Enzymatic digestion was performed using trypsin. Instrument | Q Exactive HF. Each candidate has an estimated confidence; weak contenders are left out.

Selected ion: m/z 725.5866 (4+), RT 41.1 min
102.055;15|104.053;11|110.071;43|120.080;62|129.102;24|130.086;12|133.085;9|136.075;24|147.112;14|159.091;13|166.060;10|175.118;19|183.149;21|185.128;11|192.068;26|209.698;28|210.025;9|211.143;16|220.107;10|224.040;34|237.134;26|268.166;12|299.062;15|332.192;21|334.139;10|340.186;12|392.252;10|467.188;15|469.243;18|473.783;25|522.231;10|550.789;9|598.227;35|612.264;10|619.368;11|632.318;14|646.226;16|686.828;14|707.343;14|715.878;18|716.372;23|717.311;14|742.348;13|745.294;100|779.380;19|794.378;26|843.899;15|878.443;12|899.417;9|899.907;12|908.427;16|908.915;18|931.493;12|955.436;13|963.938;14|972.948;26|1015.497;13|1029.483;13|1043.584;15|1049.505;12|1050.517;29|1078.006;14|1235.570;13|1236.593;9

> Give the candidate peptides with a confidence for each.
VHDDMFPLEEVSQHGYHVFYHGQK (high)

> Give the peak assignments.
mz,ion
147.11,y1
332.19,y3
469.24,y4
632.32,y5
779.38,y6
878.44,y7
1015.50,y8
686.83,y11++
794.38,y13++
843.90,y14++
908.43,y15++
972.95,y16++
1029.48,y17++
1078.01,y18++
237.13,b2
467.19,b4
598.23,b5
745.29,b6
955.44,b8
129.10,y1-H2O
130.09,y1-NH3
742.35,y12-NH3++
899.42,y15-H2O++
899.91,y15-NH3++
963.94,y16-H2O++
183.15,PL-CO internal
211.14,PL internal
340.19,PLE internal
102.06,Imm-E
104.05,Imm-M
110.07,Imm-H
120.08,Imm-F
136.08,Imm-Y

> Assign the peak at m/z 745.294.
At m/z 745.294: b6, corresponding to the first 6 residues (VHDDMF), charge 1+.

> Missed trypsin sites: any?
There are none.

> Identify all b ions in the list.
b2, b4, b5, b6 and b8.

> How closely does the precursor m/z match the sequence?
Calc. m/z 725.5869, error -0.4 ppm.